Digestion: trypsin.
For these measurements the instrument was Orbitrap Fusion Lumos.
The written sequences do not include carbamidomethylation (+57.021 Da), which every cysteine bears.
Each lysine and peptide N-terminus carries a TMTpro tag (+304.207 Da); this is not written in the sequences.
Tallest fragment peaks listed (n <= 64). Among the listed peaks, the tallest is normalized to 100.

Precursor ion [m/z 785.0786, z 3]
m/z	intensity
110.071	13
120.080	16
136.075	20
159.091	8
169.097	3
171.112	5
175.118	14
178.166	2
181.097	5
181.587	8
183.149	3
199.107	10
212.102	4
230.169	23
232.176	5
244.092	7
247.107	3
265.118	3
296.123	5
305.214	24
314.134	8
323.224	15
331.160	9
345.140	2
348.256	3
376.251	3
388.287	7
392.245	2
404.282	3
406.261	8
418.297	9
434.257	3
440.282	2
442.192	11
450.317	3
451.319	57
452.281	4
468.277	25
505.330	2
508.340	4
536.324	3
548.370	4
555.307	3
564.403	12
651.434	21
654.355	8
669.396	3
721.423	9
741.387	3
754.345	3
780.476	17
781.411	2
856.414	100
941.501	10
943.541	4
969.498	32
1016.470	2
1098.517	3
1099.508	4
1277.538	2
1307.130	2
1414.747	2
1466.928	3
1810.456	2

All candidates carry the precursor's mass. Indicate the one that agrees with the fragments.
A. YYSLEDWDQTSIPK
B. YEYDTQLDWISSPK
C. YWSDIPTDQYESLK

(C)

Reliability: firm
Assigned peaks:
856.414,b4
451.319,y1
969.498,b5
468.277,b1
305.214,intact tag
651.434,y3
136.075,imm Y
780.476,y4
564.403,y2
442.192,internal PTDQ
941.501,a5
199.107,internal PT
314.134,internal PTD
159.091,imm W
654.355,b2
244.092,internal DQ
181.097,internal PT-H2O
171.112,internal PT-CO
296.123,internal PTD-H2O
943.541,y5
741.387,b3
440.282,a1
345.140,internal TDQ